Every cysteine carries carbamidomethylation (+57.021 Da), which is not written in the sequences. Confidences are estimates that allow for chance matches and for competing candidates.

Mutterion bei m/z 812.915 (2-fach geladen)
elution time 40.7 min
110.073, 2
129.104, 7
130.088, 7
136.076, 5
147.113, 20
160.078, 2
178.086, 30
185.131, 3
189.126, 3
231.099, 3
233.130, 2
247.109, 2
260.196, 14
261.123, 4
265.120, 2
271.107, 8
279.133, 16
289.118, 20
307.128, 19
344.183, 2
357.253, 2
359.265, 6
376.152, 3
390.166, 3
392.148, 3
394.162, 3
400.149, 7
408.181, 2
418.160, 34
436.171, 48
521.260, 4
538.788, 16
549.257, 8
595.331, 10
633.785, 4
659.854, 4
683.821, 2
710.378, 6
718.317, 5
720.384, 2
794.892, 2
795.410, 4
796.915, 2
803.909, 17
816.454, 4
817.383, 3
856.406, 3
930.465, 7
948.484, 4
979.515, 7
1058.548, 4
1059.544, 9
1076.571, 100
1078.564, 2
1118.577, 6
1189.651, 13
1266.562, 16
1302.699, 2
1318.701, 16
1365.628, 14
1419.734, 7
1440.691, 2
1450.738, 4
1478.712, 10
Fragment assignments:
| m/z | ion |
|---|---|
| 130.088 | y1-NH3 |
| 136.076 | imm(Y) |
| 147.113 | y1 |
| 178.086 | a1 |
| 231.099 | TE internal |
| 233.130 | PY-CO internal |
| 260.196 | y2 |
| 261.123 | PY internal |
| 279.133 | a2 |
| 289.118 | b2-H2O |
| 307.128 | b2 |
| 344.183 | TEL internal |
| 359.265 | y3 |
| 408.181 | a3 |
| 418.160 | b3-H2O |
| 436.171 | b3 |
| 521.260 | a4 |
| 538.788 | y9^2+ |
| 549.257 | b4 |
| 595.331 | y10^2+ |
| 633.785 | b10^2+ |
| 659.854 | y11^2+ |
| 710.378 | y12^2+ |
| 718.317 | PYGRED internal |
| 803.909 | prec-H2O^2+ |
| 816.454 | y7 |
| 979.515 | y8 |
| 1059.544 | y9-NH3 |
| 1076.571 | y9 |
| 1189.651 | y10 |
| 1266.562 | b10 |
| 1318.701 | y11 |
| 1365.628 | b11 |
| 1419.734 | y12 |
| 1478.712 | b12 |
Best candidate: (ac)-YTELPYGREDVLK
Reliability: 99%
Modified residues: acetylation on the N-terminus; Elemental formula: C74H113N17O24; Monoisotopic mass: 1623.8144 Da; Share of listed intensity explained: 84%; Cleavages seen: 9 of 12; Protein match: Cathepsin S (CTSS, P25774); Neutral mass: 1623.815 Da; Residues whose order the peaks leave open: G7-D10

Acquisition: Sample species: Homo sapiens. Cleaved with trypsin. Fragmentation type: HCD.